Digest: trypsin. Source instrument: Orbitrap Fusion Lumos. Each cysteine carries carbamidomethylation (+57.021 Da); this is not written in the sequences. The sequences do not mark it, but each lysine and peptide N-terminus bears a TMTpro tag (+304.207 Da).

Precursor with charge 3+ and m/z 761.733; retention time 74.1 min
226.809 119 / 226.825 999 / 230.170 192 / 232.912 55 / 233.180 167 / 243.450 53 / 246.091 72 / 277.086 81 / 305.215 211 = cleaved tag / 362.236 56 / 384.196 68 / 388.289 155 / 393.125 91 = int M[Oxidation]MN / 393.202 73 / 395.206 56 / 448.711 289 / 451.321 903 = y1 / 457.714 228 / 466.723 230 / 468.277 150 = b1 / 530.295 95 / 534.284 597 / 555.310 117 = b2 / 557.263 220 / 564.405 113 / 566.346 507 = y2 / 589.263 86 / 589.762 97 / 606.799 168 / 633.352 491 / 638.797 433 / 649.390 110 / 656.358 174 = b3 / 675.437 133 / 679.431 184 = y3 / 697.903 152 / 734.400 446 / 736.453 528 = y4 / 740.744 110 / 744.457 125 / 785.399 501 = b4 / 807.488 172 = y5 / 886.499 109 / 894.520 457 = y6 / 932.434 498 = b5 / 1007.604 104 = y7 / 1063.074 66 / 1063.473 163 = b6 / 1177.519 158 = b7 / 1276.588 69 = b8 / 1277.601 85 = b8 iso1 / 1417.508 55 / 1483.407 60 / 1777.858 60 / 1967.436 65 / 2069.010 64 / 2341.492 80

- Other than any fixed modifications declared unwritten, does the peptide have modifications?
  Yes. Present: oxidation on M5.

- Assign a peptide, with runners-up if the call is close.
  - YSTEM[Oxidation]MNVISAGLDK (confidence 99%)

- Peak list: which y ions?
  y1, y2, y3, y4, y5, y6 and y7.

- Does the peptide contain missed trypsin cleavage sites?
  Missed sites: 0.

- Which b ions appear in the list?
  b1, b2, b3, b4, b5, b6, b7 and b8.

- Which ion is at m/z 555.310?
  At m/z 555.310 the ion is b2, which denotes the first 2 residues (YS), charge 1+.